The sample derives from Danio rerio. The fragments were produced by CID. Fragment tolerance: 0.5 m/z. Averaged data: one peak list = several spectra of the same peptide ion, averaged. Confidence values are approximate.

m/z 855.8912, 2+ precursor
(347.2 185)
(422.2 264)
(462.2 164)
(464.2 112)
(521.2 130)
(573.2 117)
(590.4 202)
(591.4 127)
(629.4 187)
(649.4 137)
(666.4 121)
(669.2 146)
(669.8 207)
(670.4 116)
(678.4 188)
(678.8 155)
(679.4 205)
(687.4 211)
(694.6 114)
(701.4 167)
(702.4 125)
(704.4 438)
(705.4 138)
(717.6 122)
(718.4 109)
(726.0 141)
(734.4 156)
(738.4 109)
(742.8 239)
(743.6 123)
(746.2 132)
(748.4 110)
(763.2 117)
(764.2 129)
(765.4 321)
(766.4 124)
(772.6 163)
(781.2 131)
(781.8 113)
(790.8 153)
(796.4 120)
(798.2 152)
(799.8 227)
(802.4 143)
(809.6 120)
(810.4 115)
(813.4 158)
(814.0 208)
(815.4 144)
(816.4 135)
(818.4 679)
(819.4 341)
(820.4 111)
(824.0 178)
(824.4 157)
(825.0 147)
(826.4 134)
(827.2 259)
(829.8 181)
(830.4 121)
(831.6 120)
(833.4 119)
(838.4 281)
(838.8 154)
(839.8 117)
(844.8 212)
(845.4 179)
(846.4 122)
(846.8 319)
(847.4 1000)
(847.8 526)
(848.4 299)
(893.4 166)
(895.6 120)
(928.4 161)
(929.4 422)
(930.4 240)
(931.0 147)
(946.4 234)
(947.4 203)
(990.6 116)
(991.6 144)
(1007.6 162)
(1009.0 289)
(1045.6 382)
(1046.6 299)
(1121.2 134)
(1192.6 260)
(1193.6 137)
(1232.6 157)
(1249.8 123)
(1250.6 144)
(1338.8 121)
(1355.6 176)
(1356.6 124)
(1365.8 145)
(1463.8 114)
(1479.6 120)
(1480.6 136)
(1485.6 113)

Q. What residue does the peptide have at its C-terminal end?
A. Arginine, R.

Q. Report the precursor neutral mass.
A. The neutral mass is 1709.768 Da, from (m/z − 1.00728) × 2.

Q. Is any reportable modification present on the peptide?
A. Yes, it is modified: oxidation on M5.

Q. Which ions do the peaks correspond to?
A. y3 at 347.2; y4 at 462.2; y5 at 590.4; y6 at 704.4; y7 at 818.4; y8 at 946.4; y9 at 1045.6; y10 at 1192.6; y11 at 1355.6; y11^2+ at 678.4; b5 at 666.4; b6 at 765.4; b8 at 1007.6; y8-NH3 at 929.4; b10-NH3 at 1232.6; p-H2O^2+ at 846.8; p-NH3^2+ at 847.8; y6 isotope at 705.4; b6 isotope at 766.4; y7 isotope at 819.4; y8-NH3 isotope at 930.4; y9 isotope at 1046.6; y10 isotope at 1193.6; y11 isotope at 1356.6

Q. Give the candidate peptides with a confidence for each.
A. IIEYM[Oxidation]VQNNQDDGR (99%)